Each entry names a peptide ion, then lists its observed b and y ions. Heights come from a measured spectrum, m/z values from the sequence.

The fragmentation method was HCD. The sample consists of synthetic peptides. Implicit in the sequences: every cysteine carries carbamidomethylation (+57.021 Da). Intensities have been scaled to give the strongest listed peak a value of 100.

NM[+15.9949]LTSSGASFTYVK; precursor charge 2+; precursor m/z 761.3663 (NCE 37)
147.1128: 14 <y1> | 246.1812: 14 <y2> | 262.0856: 100 <b2> | 375.1697: 14 <b3> | 409.2445: 15 <y3> | 476.2173: 3 <b4> | 510.2922: 17 <y4> | 563.2494: 1 <b5>
650.2814: 2 <b6> | 657.3607: 7 <y5> | 744.3926: 10 <y6> | 815.4298: 3 <y7> | 872.4512: 9 <y8> | 959.4833: 8 <y9> | 1046.5153: 14 <y10> | 1147.5630: 13 <y11>
1260.6471: 6 <y12>

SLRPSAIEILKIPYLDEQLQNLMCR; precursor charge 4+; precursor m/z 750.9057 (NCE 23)
175.1190: 41 <y1> | 201.1234: 34 <b2> | 335.1496: 50 <y2> | 411.1915: 26 <y6²⁺> | 427.7402: 15 <b8²⁺> | 466.1901: 91 <y3> | 467.7335: 27 <y7²⁺> | 484.2822: 13 <b9²⁺>
540.8242: 23 <b10²⁺> | 579.2742: 41 <y4> | 647.0348: 24 <b17³⁺> | 661.4138: 100 <b12²⁺> | 689.7210: 47 <b18³⁺> | 693.3171: 99 <y5> | 727.4157: 47 <b19³⁺> | 791.4718: 40 <b14²⁺>
808.1162: 28 <b21³⁺> | 821.3757: 95 <y6> | 845.8109: 49 <b22³⁺> | 848.0138: 57 <b15²⁺> | 905.5273: 69 <b16²⁺> | 934.4597: 52 <y7> | 970.0486: 35 <b17²⁺> | 1034.0779: 59 <b18²⁺>
1090.6199: 38 <b19²⁺>

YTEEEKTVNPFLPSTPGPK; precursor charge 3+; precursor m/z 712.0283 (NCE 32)
147.1128: 5 <y1> | 244.1656: 5 <y2> | 265.1183: 9 <b2> | 301.1870: 2 <y3> | 342.1898: 16 <y7²⁺> | 398.2398: 34 <y4> | 499.2875: 4 <y5> | 547.7537: 4 <b9²⁺>
586.3195: 6 <y6> | 596.2800: 6 <b10²⁺> | 652.2460: 2 <b5> | 683.3723: 100 <y7> | 796.4564: 27 <y8> | 935.4833: 3 <y17²⁺> | 943.5247: 6 <y9> | 980.4571: 5 <b8>
1040.5775: 18 <y10> | 1094.5000: 16 <b9> | 1154.6205: 3 <y11>

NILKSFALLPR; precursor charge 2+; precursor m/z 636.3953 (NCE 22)
175.1190: 2 <y1> | 228.1343: 55 <b2> | 272.1717: 26 <y2> | 341.2183: 46 <b3> | 385.2558: 15 <y3> | 466.2898: 21 <y8²⁺> | 469.3133: 7 <b4> | 498.3398: 9 <y4>
522.8318: 76 <y9²⁺> | 556.3453: 12 <b5> | 569.3770: 16 <y5> | 579.3739: 9 <y10²⁺> | 703.4138: 6 <b6> | 716.4454: 25 <y6> | 774.4509: 5 <b7> | 803.4774: 100 <y7>
887.5349: 10 <b8> | 931.5724: 58 <y8> | 1000.6190: 18 <b9> | 1044.6564: 45 <y9>

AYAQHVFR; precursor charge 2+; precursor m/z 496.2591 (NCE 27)
175.1190: 13 <y1> | 235.1077: 52 <b2> | 279.6610: 11 <y4²⁺> | 306.1448: 16 <b3> | 322.1874: 23 <y2> | 343.6903: 9 <y5²⁺> | 379.2088: 67 <y6²⁺> | 421.2558: 24 <y3>
434.2034: 3 <b4> | 460.7405: 53 <y7²⁺> | 558.3147: 64 <y4> | 571.2623: 8 <b5> | 670.3307: 9 <b6> | 686.3733: 42 <y5> | 757.4104: 100 <y6> | 817.3992: 5 <b7>
920.4737: 5 <y7>

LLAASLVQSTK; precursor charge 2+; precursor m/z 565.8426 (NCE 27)
147.1128: 3 <y1> | 227.1754: 61 <b2> | 248.1605: 2 <y2> | 298.2125: 25 <b3> | 335.1925: 5 <y3> | 369.2496: 6 <b4> | 381.7214: 1 <y7²⁺> | 417.2400: 1 <y8²⁺>
452.7585: 2 <y9²⁺> | 456.2816: 2 <b5> | 463.2511: 7 <y4> | 509.3006: 4 <y10²⁺> | 562.3195: 13 <y5> | 569.3657: 1 <b6> | 675.4036: 10 <y6> | 762.4356: 33 <y7>
833.4727: 28 <y8> | 904.5098: 100 <y9> | 1017.5939: 7 <y10>

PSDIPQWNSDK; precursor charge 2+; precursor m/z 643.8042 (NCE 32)
147.1128: 3 <y1> | 185.0921: 10 <b2> | 262.1397: 2 <y2> | 300.1190: 82 <b3> | 349.1718: 5 <y3> | 413.2031: 14 <b4> | 437.7063: 4 <y7²⁺> | 463.2147: 10 <y4>
510.2558: 1 <b5> | 638.3144: 1 <b6> | 649.2940: 16 <y5> | 777.3526: 4 <y6> | 824.3937: 1 <b7> | 874.4053: 100 <y7> | 987.4894: 6 <y8> | 1102.5164: 8 <y9>
1189.5483: 14 <y10>

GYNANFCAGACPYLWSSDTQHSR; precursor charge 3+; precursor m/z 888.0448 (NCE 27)
221.0921: 13 <b2> | 262.1510: 5 <y2> | 335.1350: 29 <b3> | 399.2099: 10 <y3> | 406.1721: 16 <b4> | 459.2072: 7 <y8²⁺> | 552.2469: 11 <y9²⁺> | 608.7889: 3 <y10²⁺>
628.3162: 16 <y5> | 667.2834: 6 <b6> | 738.8469: 36 <y12²⁺> | 743.3431: 6 <y6> | 818.8622: 38 <y13²⁺> | 830.3751: 21 <y7> | 854.3808: 11 <y14²⁺> | 882.8915: 54 <y15²⁺>
917.4072: 61 <y8> | 918.4101: 78 <y16²⁺> | 998.4254: 100 <y17²⁺> | 1071.9596: 75 <y18²⁺> | 1103.4865: 59 <y9> | 1128.9811: 48 <y19²⁺> | 1164.4996: 25 <y20²⁺> | 1186.4404: 6 <b11>
1216.5706: 21 <y10> | 1221.5211: 15 <y21²⁺> | 1476.6866: 43 <y12> | 1636.7173: 4 <y13>

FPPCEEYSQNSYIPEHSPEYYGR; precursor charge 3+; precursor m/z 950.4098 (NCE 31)
175.1190: 4 <y1> | 245.1284: 16 <b2> | 504.7303: 14 <y8²⁺> | 558.2671: 6 <y4> | 617.7780: 28 <y10²⁺> | 674.3200: 6 <y11²⁺> | 784.3624: 29 <y6> | 871.3945: 23 <y7>
923.3604: 5 <b7> | 1008.4534: 15 <y8> | 1045.4662: 5 <y17²⁺> | 1109.9874: 3 <y18²⁺> | 1137.4960: 4 <y9> | 1234.5487: 100 <y10> | 1254.5240: 4 <y20²⁺> | 1303.0504: 21 <y21²⁺>
1339.5260: 4 <b11> | 1347.6328: 9 <y11> | 1510.6962: 4 <y12> | 1597.7281: 3 <y13> | 1711.7711: 4 <y14>

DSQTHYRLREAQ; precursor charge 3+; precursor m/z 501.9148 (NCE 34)
147.0764: 10 <y1> | 203.0663: 8 <b2> | 218.1135: 1 <y2> | 331.1248: 1 <b3> | 386.7249: 3 <y6²⁺> | 432.1725: 1 <b4> | 444.7016: 1 <b7²⁺> | 468.2565: 21 <y7²⁺>
503.2572: 1 <y4> | 536.7859: 35 <y8²⁺> | 579.2941: 7 <b9²⁺> | 587.3098: 100 <y9²⁺> | 616.3413: 3 <y5> | 643.8154: 8 <b10²⁺> | 651.3391: 63 <y10²⁺> | 679.3340: 1 <b11²⁺>
694.8551: 15 <y11²⁺>

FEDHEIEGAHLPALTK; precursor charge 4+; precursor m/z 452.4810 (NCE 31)
147.1128: 21 <y1> | 248.1605: 30 <y2> | 265.1057: 3 <b4²⁺> | 265.1708: 27 <y5²⁺> | 277.1183: 6 <b2> | 321.7129: 2 <y6²⁺> | 329.6270: 5 <b5²⁺> | 361.2445: 16 <y3>
386.1690: 1 <b6²⁺> | 389.1685: 6 <b10³⁺> | 390.2423: 12 <y7²⁺> | 392.1452: 1 <b3> | 425.7609: 1 <y8²⁺> | 426.8632: 1 <b11³⁺> | 432.2816: 14 <y4> | 450.6903: 1 <b7²⁺>
454.2716: 9 <y9²⁺> | 472.5929: 9 <y13³⁺> | 479.2010: 4 <b8²⁺> | 510.9352: 12 <y14³⁺> | 514.7196: 1 <b9²⁺> | 518.7929: 8 <y10²⁺> | 529.2042: 7 <b4> | 529.3344: 100 <y5>
553.9494: 10 <y15³⁺> | 575.3350: 4 <y11²⁺> | 583.2491: 20 <b10²⁺> | 639.7911: 4 <b11²⁺> | 639.8563: 3 <y12²⁺> | 642.4185: 16 <y6> | 658.2467: 13 <b5> | 688.3175: 2 <b12²⁺>
708.3857: 2 <y13²⁺> | 723.8361: 6 <b13²⁺> | 771.3308: 5 <b6> | 779.4774: 3 <y7> | 900.3734: 3 <b7> | 907.5359: 2 <y9> | 957.3948: 9 <b8> | 1028.4320: 23 <b9>
1036.5786: 1 <y10> | 1165.4908: 2 <b10>

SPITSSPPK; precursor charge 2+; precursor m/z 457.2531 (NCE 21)
147.1128: 5 <y1> | 185.0921: 43 <b2> | 244.1656: 7 <y2> | 298.1761: 30 <b3> | 341.2183: 24 <y3> | 365.2107: 20 <y7²⁺> | 399.2238: 16 <b4> | 413.7371: 88 <y8²⁺>
428.2504: 11 <y4> | 486.2558: 3 <b5> | 515.2824: 36 <y5> | 573.2878: 5 <b6> | 616.3301: 100 <y6> | 670.3406: 2 <b7> | 729.4141: 63 <y7> | 767.3934: 2 <b8>
826.4669: 3 <y8>